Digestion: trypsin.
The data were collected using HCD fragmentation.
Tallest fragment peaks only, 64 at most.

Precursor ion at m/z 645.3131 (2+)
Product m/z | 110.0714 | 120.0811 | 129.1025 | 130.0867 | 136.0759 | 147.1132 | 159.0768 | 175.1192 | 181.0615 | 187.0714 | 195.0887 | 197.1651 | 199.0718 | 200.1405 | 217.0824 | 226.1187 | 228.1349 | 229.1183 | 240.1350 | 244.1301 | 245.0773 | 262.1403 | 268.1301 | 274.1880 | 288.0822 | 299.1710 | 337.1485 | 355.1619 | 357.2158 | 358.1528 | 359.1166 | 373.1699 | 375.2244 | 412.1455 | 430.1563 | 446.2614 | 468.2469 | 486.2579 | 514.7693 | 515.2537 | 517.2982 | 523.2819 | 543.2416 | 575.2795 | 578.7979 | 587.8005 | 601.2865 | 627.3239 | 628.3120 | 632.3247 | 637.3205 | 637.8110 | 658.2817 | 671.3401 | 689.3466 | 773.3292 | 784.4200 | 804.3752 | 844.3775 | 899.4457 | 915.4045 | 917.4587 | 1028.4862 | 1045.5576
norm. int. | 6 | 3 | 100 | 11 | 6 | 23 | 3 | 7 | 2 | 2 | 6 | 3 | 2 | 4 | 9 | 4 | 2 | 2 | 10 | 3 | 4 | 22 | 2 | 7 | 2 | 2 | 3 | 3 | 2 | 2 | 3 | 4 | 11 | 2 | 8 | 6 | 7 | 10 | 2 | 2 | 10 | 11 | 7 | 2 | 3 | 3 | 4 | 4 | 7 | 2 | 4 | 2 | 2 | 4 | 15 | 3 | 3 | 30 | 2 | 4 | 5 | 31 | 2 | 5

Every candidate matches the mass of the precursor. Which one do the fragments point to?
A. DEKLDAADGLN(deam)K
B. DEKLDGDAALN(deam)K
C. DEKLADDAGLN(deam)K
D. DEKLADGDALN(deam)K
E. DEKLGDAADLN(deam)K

DEKLDGDAALN(deam)K, choice B.

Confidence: high, 99%
Peak assignments:
129.1025  y1-H2O
130.0867  y1-NH3
147.1132  y1
159.0768  internal DA-CO
187.0714  internal DA
217.0824  a2
229.1183  internal LD
244.1301  y2-H2O
245.0773  b2
262.1403  y2
288.0822  internal DGD
355.1619  b3-H2O
357.2158  y3-H2O
373.1699  b3
375.2244  y3
446.2614  y4
468.2469  b4-H2O
486.2579  b4
514.7693  y10-NH3^2
517.2982  y5
523.2819  y10^2
578.7979  y11-H2O^2
587.8005  y11^2
601.2865  b5
632.3247  y6
671.3401  y7-H2O
689.3466  y7
773.3292  b7
804.3752  y8
844.3775  b8
899.4457  y9-H2O
915.4045  b9
917.4587  y9
1028.4862  b10
1045.5576  y10